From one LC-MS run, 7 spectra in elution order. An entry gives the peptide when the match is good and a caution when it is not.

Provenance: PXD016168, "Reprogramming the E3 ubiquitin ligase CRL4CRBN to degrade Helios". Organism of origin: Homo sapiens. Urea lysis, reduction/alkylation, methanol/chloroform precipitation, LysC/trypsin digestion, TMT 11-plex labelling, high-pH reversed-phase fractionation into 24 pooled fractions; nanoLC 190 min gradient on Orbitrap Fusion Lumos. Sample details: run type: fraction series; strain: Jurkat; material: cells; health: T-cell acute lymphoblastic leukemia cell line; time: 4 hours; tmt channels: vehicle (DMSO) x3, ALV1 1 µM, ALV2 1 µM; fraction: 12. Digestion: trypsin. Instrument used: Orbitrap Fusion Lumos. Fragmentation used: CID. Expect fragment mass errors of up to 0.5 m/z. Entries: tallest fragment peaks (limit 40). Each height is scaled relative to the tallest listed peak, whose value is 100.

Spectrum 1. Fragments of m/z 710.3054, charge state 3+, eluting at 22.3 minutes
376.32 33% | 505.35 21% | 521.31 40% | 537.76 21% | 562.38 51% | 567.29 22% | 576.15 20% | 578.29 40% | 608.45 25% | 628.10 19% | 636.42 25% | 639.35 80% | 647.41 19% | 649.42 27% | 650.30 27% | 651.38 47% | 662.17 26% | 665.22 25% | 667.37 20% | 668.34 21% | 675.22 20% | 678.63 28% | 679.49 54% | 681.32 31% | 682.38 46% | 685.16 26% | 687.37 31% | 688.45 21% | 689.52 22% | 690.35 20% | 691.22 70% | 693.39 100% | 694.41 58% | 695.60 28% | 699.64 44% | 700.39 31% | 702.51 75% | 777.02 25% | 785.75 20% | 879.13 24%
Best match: unknown
Observed mass: 2127.894 Da

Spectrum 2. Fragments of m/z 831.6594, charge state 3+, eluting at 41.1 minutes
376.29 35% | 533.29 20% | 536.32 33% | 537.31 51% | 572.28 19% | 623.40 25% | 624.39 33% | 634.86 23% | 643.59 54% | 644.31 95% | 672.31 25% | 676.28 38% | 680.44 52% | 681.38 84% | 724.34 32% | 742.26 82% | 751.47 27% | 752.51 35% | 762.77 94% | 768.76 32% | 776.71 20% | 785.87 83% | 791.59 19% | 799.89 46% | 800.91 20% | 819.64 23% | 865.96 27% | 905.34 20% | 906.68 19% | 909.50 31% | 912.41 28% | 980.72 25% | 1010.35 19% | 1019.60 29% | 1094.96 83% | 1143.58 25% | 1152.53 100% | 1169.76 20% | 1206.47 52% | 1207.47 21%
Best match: unidentified
Observed mass: 2491.956 Da

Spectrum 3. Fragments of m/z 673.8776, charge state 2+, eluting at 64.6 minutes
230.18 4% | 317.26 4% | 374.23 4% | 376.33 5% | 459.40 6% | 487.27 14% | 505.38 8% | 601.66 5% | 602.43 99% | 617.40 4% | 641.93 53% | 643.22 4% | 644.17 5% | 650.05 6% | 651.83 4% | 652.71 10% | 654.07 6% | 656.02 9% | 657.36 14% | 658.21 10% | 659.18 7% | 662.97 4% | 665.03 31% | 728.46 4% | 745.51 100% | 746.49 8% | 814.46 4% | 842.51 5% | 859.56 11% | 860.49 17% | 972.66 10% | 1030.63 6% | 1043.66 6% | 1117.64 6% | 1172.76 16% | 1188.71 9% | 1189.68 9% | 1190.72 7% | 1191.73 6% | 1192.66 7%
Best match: no confident match
Observed mass: 1345.741 Da

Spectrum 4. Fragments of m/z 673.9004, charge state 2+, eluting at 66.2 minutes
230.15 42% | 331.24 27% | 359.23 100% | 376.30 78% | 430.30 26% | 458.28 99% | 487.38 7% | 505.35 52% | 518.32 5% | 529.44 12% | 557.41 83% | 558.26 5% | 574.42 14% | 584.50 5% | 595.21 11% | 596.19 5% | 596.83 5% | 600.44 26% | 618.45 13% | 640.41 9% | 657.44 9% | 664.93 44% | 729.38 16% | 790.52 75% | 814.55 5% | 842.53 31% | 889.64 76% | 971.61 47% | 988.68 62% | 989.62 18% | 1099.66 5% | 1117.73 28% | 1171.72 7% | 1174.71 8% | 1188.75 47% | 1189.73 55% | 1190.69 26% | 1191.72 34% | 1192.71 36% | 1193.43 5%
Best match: (tmt)-EVVDGLEK(tmt)
Est. probability: 85%
Molecular formula: C54[13C]8H105N11[15N]2O19 | Precursor error: +0.3 ppm | Observed mass: 1345.786 Da
Ion assignments:
331.24,a1
359.23,b1
376.30,y1
430.30,a2
458.28,b2
487.38,y2-H2O
505.35,y2
529.44,a3
557.41,b3
558.26,b3 M+1
600.44,y3-H2O
618.45,y3
657.44,y4-H2O
664.93,precursor-H2O 2+
729.38,b5
790.52,y5
814.55,a6
842.53,b6
889.64,y6
971.61,b7
988.68,y7
989.62,y7 M+1

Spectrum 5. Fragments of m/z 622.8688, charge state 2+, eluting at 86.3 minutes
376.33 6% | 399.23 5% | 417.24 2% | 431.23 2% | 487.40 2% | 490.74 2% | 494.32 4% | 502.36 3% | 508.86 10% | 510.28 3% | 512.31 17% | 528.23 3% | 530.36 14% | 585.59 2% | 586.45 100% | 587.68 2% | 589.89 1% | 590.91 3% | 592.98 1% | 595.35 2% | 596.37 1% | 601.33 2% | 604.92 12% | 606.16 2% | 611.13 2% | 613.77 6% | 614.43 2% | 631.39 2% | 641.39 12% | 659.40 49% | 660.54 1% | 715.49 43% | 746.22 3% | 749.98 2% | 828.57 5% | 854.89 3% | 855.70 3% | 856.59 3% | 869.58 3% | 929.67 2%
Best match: no peptide assigned
Observed mass: 1243.723 Da

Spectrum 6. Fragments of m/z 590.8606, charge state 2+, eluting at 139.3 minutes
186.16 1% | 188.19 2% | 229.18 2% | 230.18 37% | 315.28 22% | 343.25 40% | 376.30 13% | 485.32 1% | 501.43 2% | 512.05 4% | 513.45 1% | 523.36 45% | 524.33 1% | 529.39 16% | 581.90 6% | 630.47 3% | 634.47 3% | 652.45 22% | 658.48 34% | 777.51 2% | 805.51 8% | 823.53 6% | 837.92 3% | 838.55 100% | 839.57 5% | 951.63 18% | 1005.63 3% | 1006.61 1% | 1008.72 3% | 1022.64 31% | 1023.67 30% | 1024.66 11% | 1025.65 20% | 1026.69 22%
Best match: not identified
Observed mass: 1179.707 Da

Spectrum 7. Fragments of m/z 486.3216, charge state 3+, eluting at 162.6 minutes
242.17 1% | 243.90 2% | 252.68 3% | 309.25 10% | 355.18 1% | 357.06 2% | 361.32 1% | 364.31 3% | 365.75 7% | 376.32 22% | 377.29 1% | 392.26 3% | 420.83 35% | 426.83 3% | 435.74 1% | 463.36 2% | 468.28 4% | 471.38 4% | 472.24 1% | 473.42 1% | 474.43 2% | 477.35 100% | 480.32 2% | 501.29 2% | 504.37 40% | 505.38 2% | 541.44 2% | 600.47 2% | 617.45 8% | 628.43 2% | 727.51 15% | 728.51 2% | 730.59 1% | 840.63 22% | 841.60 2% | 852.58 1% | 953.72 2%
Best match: (tmt)-IADVVLLQK(tmt)
Est. probability: 90%
Molecular formula: C62[13C]8H123N13[15N]2O17 | Precursor error: -0.1 ppm | Observed mass: 1455.943 Da
Ion assignments:
252.68,y2 2+
309.25,y3 2+
364.31,b5 2+
365.75,y4 2+
376.32,y1
377.29,y1 M+1
420.83,b6 2+
468.28,b7-H2O 2+
477.35,b7 2+
504.37,y2
505.38,y2 M+1
541.44,b8 2+
617.45,y3
628.43,b4
727.51,b5
728.51,b5 M+1
730.59,y4
840.63,b6
841.60,b6 M+1
953.72,b7